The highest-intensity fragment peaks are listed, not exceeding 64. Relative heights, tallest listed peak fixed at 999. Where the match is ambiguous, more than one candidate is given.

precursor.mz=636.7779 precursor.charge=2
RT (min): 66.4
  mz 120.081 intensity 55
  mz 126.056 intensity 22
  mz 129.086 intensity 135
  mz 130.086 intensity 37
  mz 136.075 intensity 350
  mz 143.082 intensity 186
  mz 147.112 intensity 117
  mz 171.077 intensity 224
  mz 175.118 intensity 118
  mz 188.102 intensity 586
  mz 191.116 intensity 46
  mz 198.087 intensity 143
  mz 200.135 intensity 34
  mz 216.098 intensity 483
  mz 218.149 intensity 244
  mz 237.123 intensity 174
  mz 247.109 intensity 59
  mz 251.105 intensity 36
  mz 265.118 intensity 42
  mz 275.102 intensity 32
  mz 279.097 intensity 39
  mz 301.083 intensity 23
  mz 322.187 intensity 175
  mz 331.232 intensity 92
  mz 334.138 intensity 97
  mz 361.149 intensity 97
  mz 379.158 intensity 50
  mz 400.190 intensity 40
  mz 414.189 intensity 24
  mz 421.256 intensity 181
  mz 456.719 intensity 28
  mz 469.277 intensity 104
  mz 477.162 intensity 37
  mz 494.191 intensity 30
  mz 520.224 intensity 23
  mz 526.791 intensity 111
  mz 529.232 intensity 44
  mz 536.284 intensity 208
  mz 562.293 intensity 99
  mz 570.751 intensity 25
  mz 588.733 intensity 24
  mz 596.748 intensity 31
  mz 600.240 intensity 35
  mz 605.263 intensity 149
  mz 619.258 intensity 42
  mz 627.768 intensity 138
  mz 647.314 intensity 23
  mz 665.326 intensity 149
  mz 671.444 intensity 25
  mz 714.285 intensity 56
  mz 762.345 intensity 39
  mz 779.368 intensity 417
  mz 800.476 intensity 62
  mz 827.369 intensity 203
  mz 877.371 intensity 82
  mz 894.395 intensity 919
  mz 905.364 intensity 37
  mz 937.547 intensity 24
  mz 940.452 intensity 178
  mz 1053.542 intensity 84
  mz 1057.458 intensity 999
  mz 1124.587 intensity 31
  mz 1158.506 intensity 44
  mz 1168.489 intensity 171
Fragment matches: y1 +R = 175.12; y2 +F = 322.19; y3 +V = 421.26; y4 +D = 536.28; y5 +E = 665.33; y6 +N = 779.37; y7 +D = 894.40; y8 +Y = 1057.46; y8 2+ = 529.23; y9 +T = 1158.51; b2 +NT = 216.10; b3 +Y = 379.16; b4 +D = 494.19; y5-H2O = 647.31; y6-NH3 = 762.35; y7-NH3 = 877.37; y8-H2O 2+ = 520.22; y9-H2O 2+ = 570.75; b2-H2O = 198.09; b3-H2O = 361.15; b4-NH3 = 477.16; a2 = 188.10; parent-H2O 2+ = 627.77; internal TY-CO = 237.12; internal TY-H2O = 247.11; internal YD-CO = 251.11; internal TY = 265.12; internal YD = 279.10; imm(F) = 120.08; imm(Y) = 136.08
Proposed sequence: NTYDNEDVFR
How sure: 0.99
Mods: none; Elemental formula: C54H77N15O21; Protein match: Myoglobin-1 (myb-1, G3C8V8); Taxon: Heligmosomoides polygyrus; Observed mass: 1271.541 Da; Cleavage: one end was not made by the enzyme; Residues the ladder does not order: none

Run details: Biological source: Heligmosomoides polygyrus bakeri. Recorded for this sample: material: excretory-secretory products; time: L4 stage (6 days post infection). Enzyme used for proteolysis: trypsin. Which instrument? LTQ Orbitrap Elite.